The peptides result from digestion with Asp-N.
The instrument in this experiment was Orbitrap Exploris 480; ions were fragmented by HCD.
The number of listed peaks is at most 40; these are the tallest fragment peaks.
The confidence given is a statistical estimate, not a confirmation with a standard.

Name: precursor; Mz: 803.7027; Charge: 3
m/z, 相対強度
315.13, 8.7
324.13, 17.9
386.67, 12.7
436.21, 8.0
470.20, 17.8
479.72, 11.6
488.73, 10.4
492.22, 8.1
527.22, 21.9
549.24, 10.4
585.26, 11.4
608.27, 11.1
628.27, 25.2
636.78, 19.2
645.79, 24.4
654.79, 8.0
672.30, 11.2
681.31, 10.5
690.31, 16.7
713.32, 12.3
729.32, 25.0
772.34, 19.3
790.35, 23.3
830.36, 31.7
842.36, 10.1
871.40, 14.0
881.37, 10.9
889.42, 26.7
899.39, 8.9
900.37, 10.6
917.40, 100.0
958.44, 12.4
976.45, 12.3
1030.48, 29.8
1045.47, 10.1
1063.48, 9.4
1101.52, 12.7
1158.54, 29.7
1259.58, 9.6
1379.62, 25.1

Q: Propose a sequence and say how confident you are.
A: EGHPAGPGSVSSSTGAISTTTGHQEG - 99%

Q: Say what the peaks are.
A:
y4	470.20
y5	527.22
y6	628.27
y7	729.32
y8	830.36
y9	917.40
y10	1030.48
y11	1101.52
y12	1158.54
y13	1259.58
b3	324.13
b5	492.22
b6	549.24
b9	790.35
b10	889.42
b11	976.45
b11^2	488.73
b12	1063.48
b15^2	654.79
b16	1379.62
b16^2	690.31
y3-18	315.13
y9-18	899.39
y9-17	900.37
b9-18	772.34
b9-18^2	386.67
b10-18	871.40
b10-18^2	436.21
b11-18	958.44
b11-18^2	479.72
b12-18	1045.47
b15-18^2	645.79
b16-18^2	681.31